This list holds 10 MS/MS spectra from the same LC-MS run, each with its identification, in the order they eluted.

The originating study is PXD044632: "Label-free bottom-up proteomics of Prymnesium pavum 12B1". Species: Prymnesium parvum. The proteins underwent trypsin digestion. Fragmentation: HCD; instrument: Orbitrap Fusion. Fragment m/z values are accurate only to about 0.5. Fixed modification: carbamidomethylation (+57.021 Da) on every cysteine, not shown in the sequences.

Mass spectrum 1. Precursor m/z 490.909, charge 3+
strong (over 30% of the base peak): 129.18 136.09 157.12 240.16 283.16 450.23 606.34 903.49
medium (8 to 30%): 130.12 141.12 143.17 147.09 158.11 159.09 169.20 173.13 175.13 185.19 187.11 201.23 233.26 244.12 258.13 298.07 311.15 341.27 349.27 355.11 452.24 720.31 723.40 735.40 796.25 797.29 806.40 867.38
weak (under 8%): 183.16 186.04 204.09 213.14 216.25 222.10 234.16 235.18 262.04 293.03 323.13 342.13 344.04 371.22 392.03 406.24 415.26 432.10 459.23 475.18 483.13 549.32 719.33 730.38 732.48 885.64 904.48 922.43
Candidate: FYEKPAEGVTSSR
Match confidence: 0.99
Theoretical neutral mass: 1469.7151 Da
Bond coverage: 10 of 12
Species: Prymnesium parvum
Fragment assignments:
* 175.13 = y1
* 262.04 = y2
* 349.27 = y3
* 450.23 = y4
* 549.32 = y5
* 606.34 = y6
* 735.40 = y7
* 806.40 = y8
* 903.49 = y9
* 452.24 = y9++
* 311.15 = b2
* 922.43 = b8
* 157.12 = y1-H2O
* 244.12 = y2-H2O
* 719.33 = b6-NH3
* 283.16 = a2
* 136.09 = imm. Y

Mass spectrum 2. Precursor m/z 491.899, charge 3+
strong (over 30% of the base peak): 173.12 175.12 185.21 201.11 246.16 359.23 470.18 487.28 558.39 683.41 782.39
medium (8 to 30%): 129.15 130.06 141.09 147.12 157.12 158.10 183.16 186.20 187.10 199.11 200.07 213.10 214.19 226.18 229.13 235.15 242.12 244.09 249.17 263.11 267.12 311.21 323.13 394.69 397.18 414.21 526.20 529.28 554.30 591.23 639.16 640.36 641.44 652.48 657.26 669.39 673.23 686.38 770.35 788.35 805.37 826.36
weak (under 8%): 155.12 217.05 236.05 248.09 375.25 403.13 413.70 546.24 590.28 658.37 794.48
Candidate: MQHEFDQAQLAR
Match confidence: 0.99
Theoretical neutral mass: 1472.6830 Da
Bond coverage: 8 of 11
Species: Prymnesium parvum
Fragment assignments:
* 175.12 = y1
* 246.16 = y2
* 359.23 = y3
* 487.28 = y4
* 686.38 = y6
* 397.18 = b3
* 199.11 = b3++
* 526.20 = b4
* 673.23 = b5
* 788.35 = b6
* 394.69 = b6++
* 157.12 = y1-H2O
* 158.10 = y1-NH3
* 229.13 = y2-NH3
* 669.39 = y6-NH3
* 242.12 = b2-H2O
* 558.39 = y5 or b9++

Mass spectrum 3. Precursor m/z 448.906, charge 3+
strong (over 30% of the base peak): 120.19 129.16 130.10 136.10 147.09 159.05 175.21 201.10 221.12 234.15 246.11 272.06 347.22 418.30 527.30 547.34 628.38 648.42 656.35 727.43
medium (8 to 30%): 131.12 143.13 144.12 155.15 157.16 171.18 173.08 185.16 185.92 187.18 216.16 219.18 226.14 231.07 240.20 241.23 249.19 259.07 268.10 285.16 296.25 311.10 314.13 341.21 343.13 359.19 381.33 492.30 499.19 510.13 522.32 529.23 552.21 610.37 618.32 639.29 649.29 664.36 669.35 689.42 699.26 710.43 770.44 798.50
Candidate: QRLEEAAEALSK
Match confidence: 0.99
Theoretical neutral mass: 1343.7045 Da
Bond coverage: 9 of 11
Species: Prymnesium parvum
Fragment assignments:
* 147.09 = y1
* 234.15 = y2
* 347.22 = y3
* 418.30 = y4
* 547.34 = y5
* 618.32 = y6
* 689.42 = y7
* 285.16 = b2
* 143.13 = b2++
* 527.30 = b4
* 656.35 = b5
* 727.43 = b6
* 798.50 = b7
* 129.16 = y1-H2O
* 216.16 = y2-H2O
* 268.10 = b2-NH3
* 639.29 = b5-NH3

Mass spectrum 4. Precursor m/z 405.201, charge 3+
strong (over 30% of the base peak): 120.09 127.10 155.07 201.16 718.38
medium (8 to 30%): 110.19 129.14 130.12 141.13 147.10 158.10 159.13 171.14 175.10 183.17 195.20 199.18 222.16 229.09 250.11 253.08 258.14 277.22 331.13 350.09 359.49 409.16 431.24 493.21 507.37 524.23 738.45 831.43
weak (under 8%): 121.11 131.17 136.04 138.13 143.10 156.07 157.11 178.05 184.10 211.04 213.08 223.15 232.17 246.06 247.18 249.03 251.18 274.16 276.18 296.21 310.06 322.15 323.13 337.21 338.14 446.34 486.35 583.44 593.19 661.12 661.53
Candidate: DLGPLGHDYAR
Match confidence: 0.99
Theoretical neutral mass: 1212.5887 Da
Bond coverage: 8 of 10
Species: Prymnesium parvum
Fragment assignments:
* 175.10 = y1
* 246.06 = y2
* 409.16 = y3
* 524.23 = y4
* 331.13 = y5++
* 718.38 = y6
* 831.43 = y7
* 493.21 = y9++
* 229.09 = b2
* 277.22 = b6++
* 157.11 = y1-H2O
* 158.10 = y1-NH3
* 211.04 = b2-H2O
* 201.16 = a2
* 258.14 = a3
* 110.19 = imm. H
* 136.04 = imm. Y

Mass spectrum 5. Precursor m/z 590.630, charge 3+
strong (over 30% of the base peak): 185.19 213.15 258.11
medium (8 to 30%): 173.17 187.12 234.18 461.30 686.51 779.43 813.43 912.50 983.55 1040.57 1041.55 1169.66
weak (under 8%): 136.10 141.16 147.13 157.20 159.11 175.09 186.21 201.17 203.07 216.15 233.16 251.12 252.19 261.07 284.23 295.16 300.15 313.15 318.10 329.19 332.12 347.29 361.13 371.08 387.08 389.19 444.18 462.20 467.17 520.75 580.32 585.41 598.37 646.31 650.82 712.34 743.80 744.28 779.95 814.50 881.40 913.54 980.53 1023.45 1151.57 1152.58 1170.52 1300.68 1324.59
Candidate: VLADAMEGAVTNHNISK
Match confidence: 0.99
Theoretical neutral mass: 1768.8778 Da
Bond coverage: 14 of 16
Species: Prymnesium parvum
Fragment assignments:
* 147.13 = y1
* 234.18 = y2
* 347.29 = y3
* 461.30 = y4
* 598.37 = y5
* 813.43 = y7
* 912.50 = y8
* 983.55 = y9
* 1040.57 = y10
* 1169.66 = y11
* 585.41 = y11++
* 1300.68 = y12
* 650.82 = y12++
* 686.51 = y13++
* 743.80 = y14++
* 779.43 = y15++
* 213.15 = b2
* 284.23 = b3
* 216.15 = y2-H2O
* 329.19 = y3-H2O
* 580.32 = y5-H2O
* 1151.57 = y11-H2O
* 185.19 = a2
* 462.20 = y4 iso1
* 814.50 = y7 iso1
* 913.54 = y8 iso1
* 1041.55 = y10 iso1
* 1170.52 = y11 iso1

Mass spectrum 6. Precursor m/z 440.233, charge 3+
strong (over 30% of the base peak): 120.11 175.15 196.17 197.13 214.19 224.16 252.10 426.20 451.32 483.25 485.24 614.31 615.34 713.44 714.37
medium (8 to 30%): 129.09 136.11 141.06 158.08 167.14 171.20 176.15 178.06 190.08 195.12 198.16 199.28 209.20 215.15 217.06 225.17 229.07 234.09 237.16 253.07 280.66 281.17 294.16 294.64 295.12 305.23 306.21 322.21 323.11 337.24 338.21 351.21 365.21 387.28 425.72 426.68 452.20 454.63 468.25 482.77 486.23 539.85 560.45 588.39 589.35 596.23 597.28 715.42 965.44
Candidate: QLLGGHVEYFR
Match confidence: 0.99
Theoretical neutral mass: 1317.6830 Da
Bond coverage: 8 of 10
Species: Prymnesium parvum
Fragment assignments:
* 175.15 = y1
* 322.21 = y2
* 485.24 = y3
* 614.31 = y4
* 713.44 = y5
* 426.20 = y6++
* 454.63 = y7++
* 482.77 = y8++
* 158.08 = y1-NH3
* 468.25 = y3-NH3
* 597.28 = y4-NH3
* 224.16 = b2-H2O
* 337.24 = b3-H2O
* 214.19 = a2
* 596.23 = y10++ or y4-H2O
* 120.11 = imm. F
* 136.11 = imm. Y

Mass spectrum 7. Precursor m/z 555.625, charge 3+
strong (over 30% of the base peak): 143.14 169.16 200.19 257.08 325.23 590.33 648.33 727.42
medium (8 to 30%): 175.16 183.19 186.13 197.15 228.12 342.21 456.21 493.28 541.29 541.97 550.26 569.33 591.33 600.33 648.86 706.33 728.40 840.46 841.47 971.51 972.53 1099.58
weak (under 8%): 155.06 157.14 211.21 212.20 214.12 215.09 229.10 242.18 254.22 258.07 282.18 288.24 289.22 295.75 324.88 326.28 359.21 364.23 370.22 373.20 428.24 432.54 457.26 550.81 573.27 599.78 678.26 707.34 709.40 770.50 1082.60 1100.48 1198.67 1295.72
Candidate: AANIPVQMLHPGFNR
Match confidence: 0.99
Theoretical neutral mass: 1663.8617 Da
Bond coverage: 11 of 14
Species: Prymnesium parvum
Fragment assignments:
* 175.16 = y1
* 493.28 = y4
* 590.33 = y5
* 295.75 = y5++
* 727.42 = y6
* 364.23 = y6++
* 840.46 = y7
* 971.51 = y8
* 1099.58 = y9
* 550.26 = y9++
* 1198.67 = y10
* 599.78 = y10++
* 1295.72 = y11
* 648.33 = y11++
* 143.14 = b2
* 257.08 = b3
* 370.22 = b4
* 157.14 = y1-H2O
* 573.27 = y5-NH3
* 709.40 = y6-H2O
* 541.97 = y9-NH3++
* 342.21 = a4
* 591.33 = y5 iso1
* 728.40 = y6 iso1
* 841.47 = y7 iso1
* 972.53 = y8 iso1
* 1100.48 = y9 iso1

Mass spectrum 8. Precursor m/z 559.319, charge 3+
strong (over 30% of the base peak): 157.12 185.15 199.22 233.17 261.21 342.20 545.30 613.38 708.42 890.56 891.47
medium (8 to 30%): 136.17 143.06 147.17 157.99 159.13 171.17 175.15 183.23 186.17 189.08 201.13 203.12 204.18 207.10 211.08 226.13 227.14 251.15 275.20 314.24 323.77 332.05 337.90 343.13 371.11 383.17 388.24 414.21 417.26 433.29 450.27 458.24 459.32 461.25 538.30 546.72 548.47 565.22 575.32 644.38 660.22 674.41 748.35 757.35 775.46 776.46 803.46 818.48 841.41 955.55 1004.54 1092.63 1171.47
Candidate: LFPLIHNVEPQLAGK
Match confidence: 0.99
Theoretical neutral mass: 1674.9457 Da
Bond coverage: 10 of 14
Species: Prymnesium parvum
Fragment assignments:
* 147.17 = y1
* 204.18 = y2
* 275.20 = y3
* 388.24 = y4
* 613.38 = y6
* 841.41 = y8
* 955.55 = y9
* 1092.63 = y10
* 546.72 = y10++
* 660.22 = y12++
* 708.42 = y13++
* 261.21 = b2
* 233.17 = a2

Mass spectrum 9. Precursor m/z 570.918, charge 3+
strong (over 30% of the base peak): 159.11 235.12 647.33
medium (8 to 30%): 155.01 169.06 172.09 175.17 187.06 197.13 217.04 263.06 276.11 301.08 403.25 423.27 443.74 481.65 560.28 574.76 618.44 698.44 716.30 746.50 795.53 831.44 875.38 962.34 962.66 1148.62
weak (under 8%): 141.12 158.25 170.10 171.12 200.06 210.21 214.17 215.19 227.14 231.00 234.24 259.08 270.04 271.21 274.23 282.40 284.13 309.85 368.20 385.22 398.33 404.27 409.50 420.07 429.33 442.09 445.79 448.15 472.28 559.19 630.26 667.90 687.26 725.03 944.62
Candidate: DFNGEWSEVSHFTR
Match confidence: 0.99
Theoretical neutral mass: 1709.7434 Da
Bond coverage: 11 of 13
Species: Prymnesium parvum
Fragment assignments:
* 175.17 = y1
* 276.11 = y2
* 423.27 = y3
* 560.28 = y4
* 647.33 = y5
* 746.50 = y6
* 875.38 = y7
* 962.34 = y8
* 481.65 = y8++
* 1148.62 = y9
* 574.76 = y9++
* 667.90 = y11++
* 725.03 = y12++
* 263.06 = b2
* 259.08 = y2-NH3
* 235.12 = a2
* 159.11 = imm. W

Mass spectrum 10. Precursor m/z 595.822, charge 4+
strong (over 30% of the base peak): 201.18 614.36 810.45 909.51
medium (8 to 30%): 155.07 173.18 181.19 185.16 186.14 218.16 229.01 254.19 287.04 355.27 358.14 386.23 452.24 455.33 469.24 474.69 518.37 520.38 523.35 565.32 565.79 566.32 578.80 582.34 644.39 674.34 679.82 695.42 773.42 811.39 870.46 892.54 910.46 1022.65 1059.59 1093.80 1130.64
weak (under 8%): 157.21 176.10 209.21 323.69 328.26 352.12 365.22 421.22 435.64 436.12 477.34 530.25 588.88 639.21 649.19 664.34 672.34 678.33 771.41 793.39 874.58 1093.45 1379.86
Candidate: MPPSVHPGVVTGQALVDLLNHAK
Match confidence: 0.99
Theoretical neutral mass: 2379.2733 Da
Bond coverage: 12 of 22
Species: Prymnesium parvum
Fragment assignments:
* 218.16 = y2
* 355.27 = y3
* 469.24 = y4
* 582.34 = y5
* 695.42 = y6
* 810.45 = y7
* 909.51 = y8
* 455.33 = y8++
* 1022.65 = y9
* 1379.86 = y13
* 229.01 = b2
* 649.19 = b6
* 644.39 = b13++
* 679.82 = b14++
* 565.32 = y5-NH3
* 678.33 = y6-NH3
* 793.39 = y7-NH3
* 892.54 = y8-NH3
* 201.18 = a2
* 811.39 = y7 iso1
* 910.46 = y8 iso1